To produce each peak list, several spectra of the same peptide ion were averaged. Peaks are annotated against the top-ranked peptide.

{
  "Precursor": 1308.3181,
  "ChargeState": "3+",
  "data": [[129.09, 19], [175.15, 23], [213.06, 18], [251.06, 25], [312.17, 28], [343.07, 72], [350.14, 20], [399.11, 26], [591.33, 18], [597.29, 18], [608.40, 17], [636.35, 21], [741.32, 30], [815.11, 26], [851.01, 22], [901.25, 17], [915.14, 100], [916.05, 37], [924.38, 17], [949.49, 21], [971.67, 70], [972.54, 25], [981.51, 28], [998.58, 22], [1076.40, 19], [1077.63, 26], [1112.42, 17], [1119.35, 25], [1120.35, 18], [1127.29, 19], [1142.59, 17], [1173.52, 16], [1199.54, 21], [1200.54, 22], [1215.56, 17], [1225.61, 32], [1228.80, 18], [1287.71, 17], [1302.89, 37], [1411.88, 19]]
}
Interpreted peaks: 175.15 = y1 | 949.49 = y8 | 1225.61 = y10 | 343.07 = b3 | 636.35 = b6 | 981.51 = b9 | 1215.56 = b11 | 741.32 = b13^2 | 815.11 = b14^2 | 915.14 = b16^2 | 971.67 = b17^2 | 1077.63 = b19^2 | 1127.29 = b20^2 | 608.40 = b11^2 or a6 | 1112.42 = y20^2 or y9
Proposed peptide: ARDPPVPTFPHHEFAEIPDVSDTAALYGAQELLYR
Match confidence: probable
PTMs: none | Formula: C179H264N46O54 | Calculated monoisotopic mass: 3921.9326 Da | Share of listed intensity explained: 49% | Residues whose order the peaks leave open: A1-D3, P4-V6, P7-F9, P10-H11, H12-E13, A15-E16, P18-D19, S21-A25, L26-Y27, G28-Y34

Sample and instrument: Taxonomy: Zea mays. Fragmentation by HCD. MS2 resolution: low (0.5 m/z tolerance).